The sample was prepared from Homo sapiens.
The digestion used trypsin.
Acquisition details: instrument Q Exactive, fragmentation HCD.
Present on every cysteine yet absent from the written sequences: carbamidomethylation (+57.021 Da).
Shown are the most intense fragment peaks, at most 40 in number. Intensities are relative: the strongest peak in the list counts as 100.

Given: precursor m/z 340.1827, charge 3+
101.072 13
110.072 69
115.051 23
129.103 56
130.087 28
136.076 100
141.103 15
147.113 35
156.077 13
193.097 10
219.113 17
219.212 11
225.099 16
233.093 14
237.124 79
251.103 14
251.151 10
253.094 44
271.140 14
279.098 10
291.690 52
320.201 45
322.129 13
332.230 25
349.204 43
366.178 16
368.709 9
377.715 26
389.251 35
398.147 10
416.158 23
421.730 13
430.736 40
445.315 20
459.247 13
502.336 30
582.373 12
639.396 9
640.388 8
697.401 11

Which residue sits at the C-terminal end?
Residue: lysine (K).

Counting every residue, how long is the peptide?
The peptide is 7 residues long.

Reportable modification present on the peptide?
Yes. What should be reported: a diglycine remnant of ubiquitin on K6.

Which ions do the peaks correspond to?
110.072 immonium H | 129.103 y1-H2O | 130.087 y1-NH3 | 136.076 immonium Y | 147.113 y1 | 225.099 internal DH-CO | 237.124 a2 | 251.103 internal YD-CO | 251.151 internal HL | 253.094 internal DH | 279.098 internal YD | 320.201 y4++ | 366.178 internal DHL | 368.709 y5-H2O++ | 377.715 y5++ | 389.251 y2 | 416.158 internal YDH | 459.247 y6++ | 502.336 y3 | 639.396 y4

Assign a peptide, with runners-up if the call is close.
TYDHLK[+114.0429]K
Conf.: high, 99%

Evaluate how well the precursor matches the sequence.
With a calculated m/z of 340.1821, the error comes to +1.9 ppm.

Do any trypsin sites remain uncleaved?
No site was missed.

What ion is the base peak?
That peak, m/z 136.076, is immonium Y: the immonium ion of tyrosine.